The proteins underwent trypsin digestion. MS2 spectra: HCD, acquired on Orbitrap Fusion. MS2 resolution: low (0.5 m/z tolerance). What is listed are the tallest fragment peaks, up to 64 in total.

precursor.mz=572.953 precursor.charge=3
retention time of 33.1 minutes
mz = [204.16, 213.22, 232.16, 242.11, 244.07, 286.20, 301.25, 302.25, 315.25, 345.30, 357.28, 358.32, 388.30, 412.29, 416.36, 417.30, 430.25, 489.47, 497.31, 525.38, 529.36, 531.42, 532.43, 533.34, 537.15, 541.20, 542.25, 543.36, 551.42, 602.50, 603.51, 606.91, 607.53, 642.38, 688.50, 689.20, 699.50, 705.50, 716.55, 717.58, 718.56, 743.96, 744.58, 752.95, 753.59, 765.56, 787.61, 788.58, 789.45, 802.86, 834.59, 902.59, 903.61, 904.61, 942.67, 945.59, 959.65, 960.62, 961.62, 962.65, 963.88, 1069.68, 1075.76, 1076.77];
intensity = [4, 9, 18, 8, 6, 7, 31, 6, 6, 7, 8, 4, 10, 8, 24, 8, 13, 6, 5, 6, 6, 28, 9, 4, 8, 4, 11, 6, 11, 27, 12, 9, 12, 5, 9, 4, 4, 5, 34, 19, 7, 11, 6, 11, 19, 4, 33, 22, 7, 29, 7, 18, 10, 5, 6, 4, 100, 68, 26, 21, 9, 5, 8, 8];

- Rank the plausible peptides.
  IVEYHIQESETSPGK
How sure: confident

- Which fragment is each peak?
  y2: 204.16
y3: 301.25
y4: 388.30
y5: 489.47
y7: 705.50
y8: 834.59
y10: 1075.76
y11^2+: 606.91
y12^2+: 688.50
y13^2+: 752.95
y14^2+: 802.86
b2: 213.22
b5: 642.38
y13-H2O^2+: 743.96

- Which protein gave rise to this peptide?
  Nuclear transport factor 2 (NTF2) family protein (MUK11.15, Q9FMC7), residues 80 to 94.